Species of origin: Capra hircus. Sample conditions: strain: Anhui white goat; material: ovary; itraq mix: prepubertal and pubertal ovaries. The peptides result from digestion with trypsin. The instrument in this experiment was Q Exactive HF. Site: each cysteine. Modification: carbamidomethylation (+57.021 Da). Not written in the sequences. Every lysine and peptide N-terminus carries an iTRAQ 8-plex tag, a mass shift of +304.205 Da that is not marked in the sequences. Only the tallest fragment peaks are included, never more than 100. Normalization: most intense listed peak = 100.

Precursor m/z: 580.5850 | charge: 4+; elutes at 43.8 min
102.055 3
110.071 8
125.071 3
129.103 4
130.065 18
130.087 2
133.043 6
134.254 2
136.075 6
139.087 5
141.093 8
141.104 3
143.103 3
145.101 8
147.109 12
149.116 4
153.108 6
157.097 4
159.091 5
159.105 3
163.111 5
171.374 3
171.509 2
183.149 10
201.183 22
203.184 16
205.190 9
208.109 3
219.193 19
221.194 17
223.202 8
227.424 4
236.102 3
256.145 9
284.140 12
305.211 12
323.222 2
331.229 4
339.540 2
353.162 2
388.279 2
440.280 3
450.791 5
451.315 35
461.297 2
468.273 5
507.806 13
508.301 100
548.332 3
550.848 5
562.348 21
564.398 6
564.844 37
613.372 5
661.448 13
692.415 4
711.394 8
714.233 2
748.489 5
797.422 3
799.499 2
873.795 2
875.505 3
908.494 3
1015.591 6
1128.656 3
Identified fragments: y1 451.315; y2 564.398; y3 661.448; y3²⁺ 331.229; y4 748.489; b1 468.273; b2²⁺ 450.791; b3 1015.591; b3²⁺ 508.301; b4²⁺ 564.844; b5²⁺ 613.372; a1 440.280; KD internal 548.332; C(cam) immonium 133.043; Y immonium 136.075; W immonium 159.091; intact tag 305.211
Proposed peptide: YKDIPWCSPIK [99%]
Elemental formula: C87[13C]21H171N24[15N]3O26S; Monoisotopic mass: 2318.3225 Da; Precursor error: -5.0 ppm; Bond coverage: 9 of 10; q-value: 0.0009; Observed mass: 2318.311 Da; Order not fixed by the main ion series: W6-C7